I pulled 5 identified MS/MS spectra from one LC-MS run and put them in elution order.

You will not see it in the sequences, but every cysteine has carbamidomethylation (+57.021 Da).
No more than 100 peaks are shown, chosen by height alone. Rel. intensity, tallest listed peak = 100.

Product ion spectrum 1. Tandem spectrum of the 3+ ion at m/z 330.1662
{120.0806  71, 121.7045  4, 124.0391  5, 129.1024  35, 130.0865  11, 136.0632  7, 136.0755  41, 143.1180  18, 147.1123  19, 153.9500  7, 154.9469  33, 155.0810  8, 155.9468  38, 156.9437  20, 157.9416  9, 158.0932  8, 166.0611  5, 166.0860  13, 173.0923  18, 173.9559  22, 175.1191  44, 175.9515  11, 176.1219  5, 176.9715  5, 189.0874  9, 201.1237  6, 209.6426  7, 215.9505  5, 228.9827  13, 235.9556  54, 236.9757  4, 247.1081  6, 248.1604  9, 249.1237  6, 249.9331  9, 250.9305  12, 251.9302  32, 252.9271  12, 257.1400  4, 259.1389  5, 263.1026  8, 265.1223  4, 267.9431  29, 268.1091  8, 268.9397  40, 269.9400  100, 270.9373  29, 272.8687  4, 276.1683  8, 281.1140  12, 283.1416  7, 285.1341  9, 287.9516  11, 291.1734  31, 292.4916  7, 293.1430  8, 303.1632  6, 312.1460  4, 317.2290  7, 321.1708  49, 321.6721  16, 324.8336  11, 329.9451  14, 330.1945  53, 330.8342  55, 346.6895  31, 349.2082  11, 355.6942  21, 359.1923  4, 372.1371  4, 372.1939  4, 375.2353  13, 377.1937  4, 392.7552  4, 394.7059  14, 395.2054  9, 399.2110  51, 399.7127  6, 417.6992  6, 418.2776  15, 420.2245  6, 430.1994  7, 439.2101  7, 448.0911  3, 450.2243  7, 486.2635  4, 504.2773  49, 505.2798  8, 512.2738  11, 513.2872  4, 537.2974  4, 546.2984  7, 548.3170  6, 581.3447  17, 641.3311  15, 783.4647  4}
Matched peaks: 175.1191 y1, 276.1683 y2, 375.2353 y3, 504.2773 y4, 641.3311 y5, 321.1708 y5(2+), 394.7059 y6(2+), 158.0932 y1-NH3, 259.1389 y2-NH3, 486.2635 y4-H2O, 450.2243 y7-H2O(2+), 173.0923 a2, 120.0806 immonium F, 176.1219 y1 13C, 321.6721 y5(2+) 13C, 395.2054 y6(2+) 13C, 505.2798 y4 13C
Proposed peptide: AEFHEVTR - 0.99
Bond coverage: 6 of 7

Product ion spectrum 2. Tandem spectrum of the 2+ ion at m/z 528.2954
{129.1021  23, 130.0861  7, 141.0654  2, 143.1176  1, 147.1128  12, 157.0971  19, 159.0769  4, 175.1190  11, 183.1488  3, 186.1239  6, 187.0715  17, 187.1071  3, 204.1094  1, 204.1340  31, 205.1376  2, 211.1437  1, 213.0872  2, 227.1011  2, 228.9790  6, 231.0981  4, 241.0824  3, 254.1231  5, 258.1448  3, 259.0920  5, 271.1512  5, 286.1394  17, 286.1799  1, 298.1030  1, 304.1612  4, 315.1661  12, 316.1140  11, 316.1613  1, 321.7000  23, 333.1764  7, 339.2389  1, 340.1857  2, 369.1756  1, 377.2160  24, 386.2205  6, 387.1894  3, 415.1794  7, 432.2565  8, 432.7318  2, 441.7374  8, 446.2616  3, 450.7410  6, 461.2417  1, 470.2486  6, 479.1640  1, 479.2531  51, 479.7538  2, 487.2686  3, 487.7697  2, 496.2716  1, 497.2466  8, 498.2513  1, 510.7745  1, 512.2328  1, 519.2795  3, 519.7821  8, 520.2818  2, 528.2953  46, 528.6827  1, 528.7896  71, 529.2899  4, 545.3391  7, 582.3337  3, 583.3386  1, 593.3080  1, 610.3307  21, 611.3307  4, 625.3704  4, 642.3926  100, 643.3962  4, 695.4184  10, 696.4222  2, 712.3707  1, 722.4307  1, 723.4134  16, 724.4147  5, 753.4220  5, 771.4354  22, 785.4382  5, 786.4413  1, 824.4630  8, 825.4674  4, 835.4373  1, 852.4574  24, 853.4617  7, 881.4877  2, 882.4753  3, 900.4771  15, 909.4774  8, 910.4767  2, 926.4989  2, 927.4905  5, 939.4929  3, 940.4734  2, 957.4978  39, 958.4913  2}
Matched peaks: 147.1128 y1, 204.1340 y2, 333.1764 y3, 446.2616 y4, 785.4382 y7, 271.1512 b2, 497.2466 b4, 610.3307 b5, 723.4134 b6, 852.4574 b7, 909.4774 b8, 129.1021 y1-H2O, 130.0861 y1-NH3, 186.1239 y2-H2O, 187.1071 y2-NH3, 315.1661 y3-H2O, 254.1231 b2-NH3, 593.3080 b5-NH3, 835.4373 b7-NH3, 582.3337 a5, 695.4184 a6, 824.4630 a7, 881.4877 a8, 519.7821 p-NH3(2+), 528.2953 p(2+), 340.1857 internal-PEL, 205.1376 y2 13C, 498.2513 b4 13C, 520.2818 p-NH3(2+) 13C, 583.3386 a5 13C, 611.3307 b5 13C, 696.4222 a6 13C, 724.4147 b6 13C, 786.4413 y7 13C, 825.4674 a7 13C, 853.4617 b7 13C, 910.4767 b8 13C
Proposed peptide: NRPELLEGK - 0.99
Bond coverage: 6 of 8

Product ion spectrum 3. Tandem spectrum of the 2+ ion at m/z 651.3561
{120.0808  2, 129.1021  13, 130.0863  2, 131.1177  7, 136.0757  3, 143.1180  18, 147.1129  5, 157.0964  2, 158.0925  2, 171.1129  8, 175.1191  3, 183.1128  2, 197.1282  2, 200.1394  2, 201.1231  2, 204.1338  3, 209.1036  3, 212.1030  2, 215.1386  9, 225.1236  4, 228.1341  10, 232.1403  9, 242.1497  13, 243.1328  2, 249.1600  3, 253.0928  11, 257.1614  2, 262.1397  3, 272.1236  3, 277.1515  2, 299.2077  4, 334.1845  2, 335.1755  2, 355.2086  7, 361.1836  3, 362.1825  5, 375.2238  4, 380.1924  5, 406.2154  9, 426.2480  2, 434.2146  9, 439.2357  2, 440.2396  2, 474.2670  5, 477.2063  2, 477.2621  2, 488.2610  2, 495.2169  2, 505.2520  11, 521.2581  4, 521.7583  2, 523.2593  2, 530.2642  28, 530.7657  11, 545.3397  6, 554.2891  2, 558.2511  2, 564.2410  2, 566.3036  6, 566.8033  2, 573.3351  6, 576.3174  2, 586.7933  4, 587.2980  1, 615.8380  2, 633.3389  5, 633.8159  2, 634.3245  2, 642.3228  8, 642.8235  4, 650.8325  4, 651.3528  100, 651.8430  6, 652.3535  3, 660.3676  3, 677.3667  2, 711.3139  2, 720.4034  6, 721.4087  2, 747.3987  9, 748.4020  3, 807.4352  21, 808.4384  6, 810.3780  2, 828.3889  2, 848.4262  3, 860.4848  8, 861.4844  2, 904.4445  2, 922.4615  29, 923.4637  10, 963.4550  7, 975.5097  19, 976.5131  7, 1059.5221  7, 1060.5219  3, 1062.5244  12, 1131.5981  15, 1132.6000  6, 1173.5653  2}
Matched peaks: 147.1129 y1, 545.3397 y4, 660.3676 y5, 747.3987 y6, 860.4848 y7, 975.5097 y8, 488.2610 y8(2+), 1131.5981 y10, 566.3036 y10(2+), 615.8380 y11(2+), 171.1129 b2, 228.1341 b3, 129.1021 y1-H2O, 130.0863 y1-NH3, 143.1180 a2, 200.1394 a3, 651.3528 p(2+), 272.1236 internal-GVD, 566.8033 y10(2+) 13C, 748.4020 y6 13C, 861.4844 y7 13C, 976.5131 y8 13C, 1132.6000 y10 13C
Proposed peptide: AVGVDLSDERLK - 0.99
Bond coverage: 9 of 11
Probable co-eluting peptide: IQVDGNTAVAMGK (2+, m/z 652.34): 204.1338 y2, 242.1497 b2, 335.1755 y3, 576.3174 y6, 677.3667 y7, 848.4262 y9, 963.4550 y10, 1062.5244 y11

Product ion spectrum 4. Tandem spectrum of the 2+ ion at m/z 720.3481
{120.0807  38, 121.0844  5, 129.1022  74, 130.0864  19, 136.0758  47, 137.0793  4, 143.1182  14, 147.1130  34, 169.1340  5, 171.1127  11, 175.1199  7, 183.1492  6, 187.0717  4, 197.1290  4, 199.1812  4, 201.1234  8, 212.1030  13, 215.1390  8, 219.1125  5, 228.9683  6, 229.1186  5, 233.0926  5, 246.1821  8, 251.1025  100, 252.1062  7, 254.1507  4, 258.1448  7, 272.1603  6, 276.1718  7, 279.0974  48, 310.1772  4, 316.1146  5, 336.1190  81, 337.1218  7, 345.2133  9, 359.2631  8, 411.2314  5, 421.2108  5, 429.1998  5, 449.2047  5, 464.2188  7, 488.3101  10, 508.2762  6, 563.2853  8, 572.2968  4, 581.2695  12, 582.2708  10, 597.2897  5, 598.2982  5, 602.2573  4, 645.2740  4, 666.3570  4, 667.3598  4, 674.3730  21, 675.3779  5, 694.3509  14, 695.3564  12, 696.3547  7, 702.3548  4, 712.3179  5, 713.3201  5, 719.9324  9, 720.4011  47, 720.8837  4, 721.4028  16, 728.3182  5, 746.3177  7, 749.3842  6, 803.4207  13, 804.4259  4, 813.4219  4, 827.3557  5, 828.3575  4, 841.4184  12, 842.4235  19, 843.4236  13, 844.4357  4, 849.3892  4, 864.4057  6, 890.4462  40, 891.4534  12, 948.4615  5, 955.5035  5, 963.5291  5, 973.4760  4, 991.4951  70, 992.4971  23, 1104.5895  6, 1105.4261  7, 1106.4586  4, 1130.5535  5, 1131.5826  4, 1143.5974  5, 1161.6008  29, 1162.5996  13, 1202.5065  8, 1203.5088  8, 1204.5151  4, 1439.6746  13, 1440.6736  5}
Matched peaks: 147.1130 y1, 246.1821 y2, 359.2631 y3, 488.3101 y4, 674.3730 y6, 803.4207 y7, 890.4462 y8, 991.4951 y9, 1104.5895 y10, 1161.6008 y11, 279.0974 b2, 336.1190 b3, 449.2047 b4, 129.1022 y1-H2O, 130.0864 y1-NH3, 973.4760 y9-H2O, 1143.5974 y11-H2O, 572.2968 y11-H2O(2+), 251.1025 a2, 421.2108 a4, 143.1182 internal-GL-CO, 171.1127 internal-GL, 187.0717 internal-EG, 197.1290 internal-LT-H2O, 215.1390 internal-LT, 254.1507 internal-GLT-H2O, 272.1603 internal-GLT, 316.1146 internal-EGE, 429.1998 internal-GEEL, 136.0758 immonium Y, 137.0793 immonium Y 13C, 252.1062 a2 13C, 337.1218 b3 13C, 675.3779 y6 13C, 804.4259 y7 13C, 891.4534 y8 13C, 992.4971 y9 13C, 1162.5996 y11 13C
Proposed peptide: DYGLTSEGEELVK - 0.99
Bond coverage: 10 of 12

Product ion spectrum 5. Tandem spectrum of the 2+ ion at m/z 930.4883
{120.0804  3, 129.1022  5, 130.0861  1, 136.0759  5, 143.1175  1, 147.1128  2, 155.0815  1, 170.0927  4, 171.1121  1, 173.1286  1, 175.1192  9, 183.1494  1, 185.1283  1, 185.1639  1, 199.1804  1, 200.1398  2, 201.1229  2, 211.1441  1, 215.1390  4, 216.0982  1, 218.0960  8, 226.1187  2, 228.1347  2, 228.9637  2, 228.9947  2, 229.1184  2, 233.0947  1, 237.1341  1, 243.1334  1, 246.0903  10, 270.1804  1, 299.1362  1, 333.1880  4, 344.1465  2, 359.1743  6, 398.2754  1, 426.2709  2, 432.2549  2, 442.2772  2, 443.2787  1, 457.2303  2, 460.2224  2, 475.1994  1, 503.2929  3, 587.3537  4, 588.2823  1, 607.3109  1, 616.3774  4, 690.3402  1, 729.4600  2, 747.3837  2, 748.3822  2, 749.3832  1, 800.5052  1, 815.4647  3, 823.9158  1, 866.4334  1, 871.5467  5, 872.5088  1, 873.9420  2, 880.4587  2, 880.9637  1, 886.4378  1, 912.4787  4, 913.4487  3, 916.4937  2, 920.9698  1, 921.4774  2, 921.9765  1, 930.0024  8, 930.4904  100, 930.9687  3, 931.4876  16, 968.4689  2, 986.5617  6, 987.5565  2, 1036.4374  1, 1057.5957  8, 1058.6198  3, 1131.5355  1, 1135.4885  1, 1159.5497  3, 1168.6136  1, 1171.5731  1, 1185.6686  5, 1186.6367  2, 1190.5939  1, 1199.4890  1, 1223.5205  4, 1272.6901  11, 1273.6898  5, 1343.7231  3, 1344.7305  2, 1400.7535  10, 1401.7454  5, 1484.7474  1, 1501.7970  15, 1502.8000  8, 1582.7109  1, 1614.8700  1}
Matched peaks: 175.1192 y1, 333.1880 y3, 432.2549 y4, 503.2929 y5, 616.3774 y6, 729.4600 y7, 800.5052 y8, 986.5617 y10, 1057.5957 y11, 1185.6686 y12, 1272.6901 y13, 1343.7231 y14, 1400.7535 y15, 1501.7970 y16, 1614.8700 y17, 246.0903 b2, 359.1743 b3, 460.2224 b4, 588.2823 b6, 218.0960 a2, 921.4774 p-H2O(2+), 930.4904 p(2+), 143.1175 internal-AV-CO, 171.1121 internal-AV, 185.1283 internal-AI, 215.1390 internal-IT, 216.0982 internal-SQ, 921.9765 p-H2O(2+) 13C, 987.5565 y10 13C, 1273.6898 y13 13C, 1344.7305 y14 13C, 1401.7454 y15 13C, 1502.8000 y16 13C
Proposed peptide: NMITGASQADAAILAVSAR - 0.99
Bond coverage: 15 of 18

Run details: Peptides were generated by digestion with trypsin. Note that the data were acquired on Orbitrap Exploris 480 with HCD fragmentation.